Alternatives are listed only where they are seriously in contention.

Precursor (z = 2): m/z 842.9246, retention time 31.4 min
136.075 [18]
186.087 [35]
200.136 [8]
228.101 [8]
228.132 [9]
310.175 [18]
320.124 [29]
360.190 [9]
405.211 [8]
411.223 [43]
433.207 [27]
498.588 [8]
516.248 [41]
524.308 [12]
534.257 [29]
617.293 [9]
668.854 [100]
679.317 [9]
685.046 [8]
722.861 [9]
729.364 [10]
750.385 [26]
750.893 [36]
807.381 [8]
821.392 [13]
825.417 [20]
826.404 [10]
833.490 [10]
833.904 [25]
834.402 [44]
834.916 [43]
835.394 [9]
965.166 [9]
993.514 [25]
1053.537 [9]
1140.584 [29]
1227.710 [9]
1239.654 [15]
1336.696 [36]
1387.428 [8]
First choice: ANYPVFC[+57.0215]VQTKTTR - 90%
Calculated mass: 1683.8403 Da
Mass error: -3.3 ppm
Bond coverage: 6 of 13
Peak labels: 136.075 Imm-Y, 186.087 b2, 228.132 internal VQ, 360.190 y3-NH3, 668.854 y11²⁺, 750.385 y12²⁺, 833.490 y7, 834.402 prec-NH3²⁺, 993.514 y8, 1140.584 y9, 1239.654 y10, 1336.696 y11

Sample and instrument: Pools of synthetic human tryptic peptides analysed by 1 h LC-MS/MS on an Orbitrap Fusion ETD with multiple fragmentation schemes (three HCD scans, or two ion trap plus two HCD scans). Fragmentation was carried out by HCD. No biological sample was used; the peptides were synthesised.